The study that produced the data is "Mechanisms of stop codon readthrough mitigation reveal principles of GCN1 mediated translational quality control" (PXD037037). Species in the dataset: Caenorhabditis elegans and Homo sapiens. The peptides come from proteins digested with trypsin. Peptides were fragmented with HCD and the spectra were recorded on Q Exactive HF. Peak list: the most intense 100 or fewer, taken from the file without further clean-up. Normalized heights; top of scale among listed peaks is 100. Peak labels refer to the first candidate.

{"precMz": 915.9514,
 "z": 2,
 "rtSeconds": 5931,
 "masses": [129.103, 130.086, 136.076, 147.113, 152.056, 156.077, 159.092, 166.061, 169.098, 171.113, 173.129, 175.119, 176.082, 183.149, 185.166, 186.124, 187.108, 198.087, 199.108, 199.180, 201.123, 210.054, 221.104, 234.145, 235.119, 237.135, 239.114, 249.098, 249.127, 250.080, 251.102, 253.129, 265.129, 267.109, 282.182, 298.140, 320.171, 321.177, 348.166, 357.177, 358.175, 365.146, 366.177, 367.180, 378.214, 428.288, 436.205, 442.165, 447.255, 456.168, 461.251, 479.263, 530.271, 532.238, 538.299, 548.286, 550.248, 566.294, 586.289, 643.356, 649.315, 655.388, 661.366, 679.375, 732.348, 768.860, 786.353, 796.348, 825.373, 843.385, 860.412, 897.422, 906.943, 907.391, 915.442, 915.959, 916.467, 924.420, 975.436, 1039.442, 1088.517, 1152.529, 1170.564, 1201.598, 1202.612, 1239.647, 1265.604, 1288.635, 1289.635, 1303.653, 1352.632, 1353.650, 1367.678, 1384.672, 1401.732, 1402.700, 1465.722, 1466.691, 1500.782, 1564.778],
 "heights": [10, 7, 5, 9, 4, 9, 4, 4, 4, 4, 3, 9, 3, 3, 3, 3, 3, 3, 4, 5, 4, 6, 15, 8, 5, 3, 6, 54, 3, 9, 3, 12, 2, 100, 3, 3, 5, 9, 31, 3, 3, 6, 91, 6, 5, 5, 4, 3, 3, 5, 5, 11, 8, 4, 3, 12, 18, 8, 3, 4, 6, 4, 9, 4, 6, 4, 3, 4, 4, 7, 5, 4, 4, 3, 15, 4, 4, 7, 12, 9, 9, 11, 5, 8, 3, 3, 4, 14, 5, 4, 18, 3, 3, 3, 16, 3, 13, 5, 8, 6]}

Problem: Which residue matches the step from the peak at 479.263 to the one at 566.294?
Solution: Subtraction gives 87.031, which matches the residue mass of serine (S) (87.032).

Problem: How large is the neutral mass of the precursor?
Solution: Evaluating 2 × (m/z − 1.00728) gives 1829.888 Da.

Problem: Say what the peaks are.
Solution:
- y1 +K, 147.113
- y2 +S, 234.145
- y3 +S, 321.177
- y4 +D, 436.205
- y5 +N, 550.248
- y6 +V, 649.315
- y7 +M(ox), 796.348
- y8 +Q, 924.420
- y9 +D, 1039.442
- y10 +L, 1152.529
- y11 +L, 1265.604
- y12 +S, 1352.632
- y13 +L, 1465.722
- y14 +V, 1564.778
- b2 +EH, 267.109
- b3 +V, 366.177
- b4 +L, 479.263
- b5 +S, 566.294
- b6 +L, 679.375
- y1-H2O, 129.103
- y1-NH3, 130.086
- y5-H2O, 532.238
- y7-CH4SO, 732.348
- y8-CH4SO, 860.412
- y8-NH3, 907.391
- y9-CH4SO, 975.436
- y10-CH4SO, 1088.517
- y12-CH4SO, 1288.635
- y14-CH4SO, 1500.782
- b2-H2O, 249.098
- b3-H2O, 348.166
- b4-H2O, 461.251
- b5-H2O, 548.286
- b6-H2O, 661.366
- a2, 239.114
- a5, 538.299
- precursor-H2O++, 906.943
- internal-LS-CO, 173.129
- internal-LS, 201.123
- internal-HV, 237.135
- internal-LDQ, 357.177
- b3 M+1, 367.180
- y12-CH4SO M+1, 1289.635

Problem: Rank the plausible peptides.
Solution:
1. EHVLSLLDQM(ox)VNDSSK - 0.99

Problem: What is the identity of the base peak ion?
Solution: That peak, m/z 267.109, is b2: the first 2 residues (EH), charge 1+.

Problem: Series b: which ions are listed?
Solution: b2, b3, b4, b5 and b6.

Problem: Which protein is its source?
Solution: Interferon-related developmental regulator N-terminal domain-containing protein (CELE_F58B3.6, Q20965, Caenorhabditis elegans), residues 276 to 291.